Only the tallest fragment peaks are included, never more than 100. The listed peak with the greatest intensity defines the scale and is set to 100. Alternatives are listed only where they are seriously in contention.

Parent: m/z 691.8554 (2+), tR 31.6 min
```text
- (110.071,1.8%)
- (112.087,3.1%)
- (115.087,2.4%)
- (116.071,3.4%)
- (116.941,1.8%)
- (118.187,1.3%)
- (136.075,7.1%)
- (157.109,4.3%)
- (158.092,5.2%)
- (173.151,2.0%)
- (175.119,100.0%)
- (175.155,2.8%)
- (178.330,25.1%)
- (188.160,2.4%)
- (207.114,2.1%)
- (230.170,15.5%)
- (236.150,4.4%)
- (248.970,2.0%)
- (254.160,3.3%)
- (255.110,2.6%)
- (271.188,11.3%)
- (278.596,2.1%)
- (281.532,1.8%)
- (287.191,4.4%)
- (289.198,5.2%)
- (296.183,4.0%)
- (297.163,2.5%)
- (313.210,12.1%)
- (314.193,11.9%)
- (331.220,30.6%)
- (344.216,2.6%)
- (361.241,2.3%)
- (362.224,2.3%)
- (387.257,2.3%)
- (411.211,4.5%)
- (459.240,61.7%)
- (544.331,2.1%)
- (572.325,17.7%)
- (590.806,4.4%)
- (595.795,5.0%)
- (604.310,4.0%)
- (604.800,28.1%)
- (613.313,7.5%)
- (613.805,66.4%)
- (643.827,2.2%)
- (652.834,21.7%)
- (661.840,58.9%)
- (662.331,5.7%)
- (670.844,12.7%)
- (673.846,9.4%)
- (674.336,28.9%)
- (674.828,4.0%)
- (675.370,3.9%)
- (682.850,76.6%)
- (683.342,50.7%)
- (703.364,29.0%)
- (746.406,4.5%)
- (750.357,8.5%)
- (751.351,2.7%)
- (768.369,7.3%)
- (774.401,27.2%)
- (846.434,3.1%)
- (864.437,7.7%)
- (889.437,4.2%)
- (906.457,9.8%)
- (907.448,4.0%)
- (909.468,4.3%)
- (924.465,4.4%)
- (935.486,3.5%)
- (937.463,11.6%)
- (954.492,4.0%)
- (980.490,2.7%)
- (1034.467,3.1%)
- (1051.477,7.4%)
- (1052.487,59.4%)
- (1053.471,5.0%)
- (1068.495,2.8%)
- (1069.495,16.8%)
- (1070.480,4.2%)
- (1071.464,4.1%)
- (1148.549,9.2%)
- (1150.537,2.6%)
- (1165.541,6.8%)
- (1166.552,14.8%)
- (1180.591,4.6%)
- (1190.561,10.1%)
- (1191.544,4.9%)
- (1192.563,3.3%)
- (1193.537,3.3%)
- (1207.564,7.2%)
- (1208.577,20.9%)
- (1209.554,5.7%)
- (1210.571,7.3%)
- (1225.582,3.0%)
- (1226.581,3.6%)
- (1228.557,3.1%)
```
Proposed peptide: (tmt)-GGDLMAYDRR
Estimated probability: 99%
Could also be: none
PTMs: a TMT 6/10/11-plex tag on the N-terminus | Molecular formula: C55[13C]4H96N17[15N]O18S | Calculated monoisotopic mass: 1381.6975 Da | Bonds covered: 9 of 9 | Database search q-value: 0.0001 | Taxon: Homo sapiens | Measured neutral mass: 1381.696 Da | Stretches of unproven order: none
Ions assigned: 112.087 imm. R-NH3, 136.075 imm. Y, 157.109 y1-H2O, 158.092 y1-NH3, 175.119 y1, 230.170 whole tag, 287.191 b1, 313.210 y2-H2O, 314.193 y2-NH3, 331.220 y2, 344.216 b2, 459.240 b3, 544.331 a4, 572.325 b4, 595.795 b9-H2O++, 604.800 b9++, 662.331 y5-H2O, 675.370 a5, 682.850 prec-H2O++, 683.342 prec-NH3++, 703.364 b5, 746.406 a6, 774.401 b6, 906.457 y7-H2O, 907.448 y7-NH3, 909.468 a7, 924.465 y7, 937.463 b7, 1052.487 b8

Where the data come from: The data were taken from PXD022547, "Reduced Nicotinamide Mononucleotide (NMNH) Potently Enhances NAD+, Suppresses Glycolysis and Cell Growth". The sample originates from Homo sapiens. Sample details: material: cultured cells. Cleaved with trypsin. Acquired on Orbitrap Fusion Lumos with HCD.